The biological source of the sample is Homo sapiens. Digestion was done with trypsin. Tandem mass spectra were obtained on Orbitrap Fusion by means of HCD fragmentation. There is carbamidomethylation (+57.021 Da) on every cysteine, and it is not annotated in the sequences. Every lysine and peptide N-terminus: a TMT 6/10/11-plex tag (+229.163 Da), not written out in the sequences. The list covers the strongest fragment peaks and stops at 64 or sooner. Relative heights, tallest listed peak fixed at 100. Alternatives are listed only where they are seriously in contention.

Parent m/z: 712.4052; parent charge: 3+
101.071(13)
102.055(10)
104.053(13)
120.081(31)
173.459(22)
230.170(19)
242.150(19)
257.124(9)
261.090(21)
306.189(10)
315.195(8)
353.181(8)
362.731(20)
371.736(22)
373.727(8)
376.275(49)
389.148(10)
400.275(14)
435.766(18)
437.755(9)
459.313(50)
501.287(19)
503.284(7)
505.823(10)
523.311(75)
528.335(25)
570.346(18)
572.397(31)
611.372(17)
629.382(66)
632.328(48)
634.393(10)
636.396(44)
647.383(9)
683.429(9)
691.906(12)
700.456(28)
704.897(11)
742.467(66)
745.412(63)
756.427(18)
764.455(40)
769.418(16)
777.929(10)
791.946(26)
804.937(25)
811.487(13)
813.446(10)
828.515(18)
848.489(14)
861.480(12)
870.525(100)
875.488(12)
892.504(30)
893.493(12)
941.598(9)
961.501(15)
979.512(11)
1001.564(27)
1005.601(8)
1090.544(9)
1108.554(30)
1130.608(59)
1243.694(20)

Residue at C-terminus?
Lysine, symbol K.

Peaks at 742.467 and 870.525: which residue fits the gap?
The residue matching the gap of 128.058 is glutamine (Q), residue mass 128.059.

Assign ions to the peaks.
376.275 [y1+ +K] | 523.311 [y2+ +M(+15.99)] | 636.396 [y3+ +I] | 764.455 [y4+ +Q] | 892.504 [y5+ +Q] | 1005.601 [y6+ +L] | 400.275 [b2+ +AV] | 528.335 [b3+ +Q] | 629.382 [b4+ +T] | 742.467 [b5+ +L] | 870.525 [b6+ +Q] | 1001.564 [b7+ +M] | 1130.608 [b8+ +E] | 1243.694 [b9+ +L] | 459.313 [y2-CH4SO+] | 572.397 [y3-CH4SO+] | 700.456 [y4-CH4SO+] | 828.515 [y5-CH4SO+] | 875.488 [y5-NH3+] | 941.598 [y6-CH4SO+] | 611.372 [b4-H2O+] | 242.150 [int LQ] | 257.124 [int QQ] | 261.090 [int ME] | 389.148 [int QME] | 101.071 [imm Q] | 102.055 [imm E] | 104.053 [imm M] | 230.170 [whole tag]

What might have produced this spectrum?
AVQTLQMELQQIM(+15.99)K
Estimated confidence: confident

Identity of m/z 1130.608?
m/z: 1130.608 | Ion: b8+ | Description: the first 8 residues (AVQTLQME), charge 1+

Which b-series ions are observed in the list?
b2, b3, b4, b5, b6, b7, b8 and b9.